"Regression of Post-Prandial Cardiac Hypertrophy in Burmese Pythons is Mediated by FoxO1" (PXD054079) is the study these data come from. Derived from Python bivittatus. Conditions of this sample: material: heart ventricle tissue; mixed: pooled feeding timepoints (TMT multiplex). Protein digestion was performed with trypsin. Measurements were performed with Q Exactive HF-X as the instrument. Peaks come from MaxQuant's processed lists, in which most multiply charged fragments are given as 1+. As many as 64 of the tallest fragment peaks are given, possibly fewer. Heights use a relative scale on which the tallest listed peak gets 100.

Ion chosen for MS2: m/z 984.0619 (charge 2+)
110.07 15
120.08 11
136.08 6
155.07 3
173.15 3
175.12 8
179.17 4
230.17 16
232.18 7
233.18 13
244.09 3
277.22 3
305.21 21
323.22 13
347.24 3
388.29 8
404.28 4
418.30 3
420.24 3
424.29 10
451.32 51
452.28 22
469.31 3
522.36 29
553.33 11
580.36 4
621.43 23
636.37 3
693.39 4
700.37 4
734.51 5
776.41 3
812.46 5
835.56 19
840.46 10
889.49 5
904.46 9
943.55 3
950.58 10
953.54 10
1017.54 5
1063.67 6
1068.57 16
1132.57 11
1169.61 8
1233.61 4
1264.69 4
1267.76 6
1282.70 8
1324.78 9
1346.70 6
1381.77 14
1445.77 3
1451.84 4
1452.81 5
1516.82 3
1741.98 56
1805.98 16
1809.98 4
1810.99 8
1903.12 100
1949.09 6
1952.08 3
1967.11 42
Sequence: (tmtpro)-FTM(ox)GFIDTIVAK(tmtpro), 0.99
PTMs: a TMTpro tag on the N-terminus, oxidation on M3 and a TMTpro tag on K12
Molecular formula: C79[13C]14H149N15[15N]4O24S
Monoisotopic mass: 1966.1095 Da
Precursor error: -0.1 ppm
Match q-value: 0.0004
Protein's organism: Python bivittatus
Explained peaks: 451.32 -> y1 | 522.36 -> y2 | 621.43 -> y3 | 734.51 -> y4 | 835.56 -> y5 | 950.58 -> y6 | 1063.67 -> y7 | 1267.76 -> y9 | 452.28 -> b1 | 553.33 -> b2 | 700.37 -> b3 | 904.46 -> b5 | 1017.54 -> b6 | 1132.57 -> b7 | 1233.61 -> b8 | 1346.70 -> b9 | 1445.77 -> b10 | 1451.84 -> y11-CH4SO | 636.37 -> b3-CH4SO | 693.39 -> b4-CH4SO | 840.46 -> b5-CH4SO | 953.54 -> b6-CH4SO | 1068.57 -> b7-CH4SO | 1169.61 -> b8-CH4SO | 1282.70 -> b9-CH4SO | 1381.77 -> b10-CH4SO | 1452.81 -> b11-CH4SO | 424.29 -> a1 | 1967.11 -> p | 120.08 -> imm F | 305.21 -> whole tag